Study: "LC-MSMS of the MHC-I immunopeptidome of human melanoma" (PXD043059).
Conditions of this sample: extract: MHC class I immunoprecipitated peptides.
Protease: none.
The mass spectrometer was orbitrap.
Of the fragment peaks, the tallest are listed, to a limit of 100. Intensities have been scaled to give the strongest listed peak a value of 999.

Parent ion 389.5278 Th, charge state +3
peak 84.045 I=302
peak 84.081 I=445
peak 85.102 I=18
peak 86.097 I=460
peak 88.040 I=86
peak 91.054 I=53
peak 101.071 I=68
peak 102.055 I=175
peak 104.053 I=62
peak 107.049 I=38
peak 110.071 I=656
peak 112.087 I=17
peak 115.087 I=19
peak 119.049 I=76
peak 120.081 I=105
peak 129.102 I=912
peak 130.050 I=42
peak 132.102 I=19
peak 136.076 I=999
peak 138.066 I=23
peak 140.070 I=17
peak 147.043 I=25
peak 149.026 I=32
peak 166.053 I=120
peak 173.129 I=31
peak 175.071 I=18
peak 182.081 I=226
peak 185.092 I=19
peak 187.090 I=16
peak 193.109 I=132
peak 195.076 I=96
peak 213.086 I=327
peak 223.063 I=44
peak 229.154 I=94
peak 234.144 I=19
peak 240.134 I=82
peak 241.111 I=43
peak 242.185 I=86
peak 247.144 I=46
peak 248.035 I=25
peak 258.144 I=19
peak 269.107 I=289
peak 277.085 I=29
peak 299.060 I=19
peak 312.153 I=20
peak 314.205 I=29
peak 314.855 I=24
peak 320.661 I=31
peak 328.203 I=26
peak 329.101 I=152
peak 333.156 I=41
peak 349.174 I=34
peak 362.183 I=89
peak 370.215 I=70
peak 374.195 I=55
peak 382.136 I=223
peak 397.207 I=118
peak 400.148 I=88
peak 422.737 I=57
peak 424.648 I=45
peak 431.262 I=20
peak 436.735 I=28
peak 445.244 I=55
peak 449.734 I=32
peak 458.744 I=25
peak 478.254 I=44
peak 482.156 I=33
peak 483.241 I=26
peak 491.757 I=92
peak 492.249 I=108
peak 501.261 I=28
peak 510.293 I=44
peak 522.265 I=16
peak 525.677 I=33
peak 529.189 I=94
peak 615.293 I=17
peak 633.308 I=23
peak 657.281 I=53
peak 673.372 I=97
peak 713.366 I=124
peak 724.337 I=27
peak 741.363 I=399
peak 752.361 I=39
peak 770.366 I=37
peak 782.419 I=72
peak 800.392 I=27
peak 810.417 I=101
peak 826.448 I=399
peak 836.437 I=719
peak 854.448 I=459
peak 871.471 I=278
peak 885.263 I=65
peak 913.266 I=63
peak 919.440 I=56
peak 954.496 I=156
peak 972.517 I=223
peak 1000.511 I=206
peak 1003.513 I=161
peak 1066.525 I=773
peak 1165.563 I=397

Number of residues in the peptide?
The peptide is 9 residues long.

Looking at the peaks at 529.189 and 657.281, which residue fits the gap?
The gap amounts to 128.092; the matching residue is lysine (K) at residue mass 128.095.

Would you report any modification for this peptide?
Nope.

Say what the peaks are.
imm E-H2O	84.05
imm K-NH3	84.08
imm L/I	86.10
imm E	102.06
imm M	104.05
imm H	110.07
imm Y	136.08
y1	182.08
a2	241.11
b2	269.11
b3-H2O	382.14
y3	397.21
b3	400.15
b7^2	449.73
y4	510.29
b4	529.19
b5	657.28
b6-H2O	752.36
b6	770.37

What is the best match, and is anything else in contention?
1. HMMEKIKSY [99%]

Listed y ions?
y1, y3 and y4.

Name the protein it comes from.
Telomeric repeat-binding factor 1 (TERF1, P54274), residues 235 to 243.

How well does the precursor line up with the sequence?
Calculated m/z: 389.5281; error: -0.7 ppm.

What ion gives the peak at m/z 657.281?
That's b5 at m/z 657.281, in other words the first 5 residues (HMMEK), charge 1+.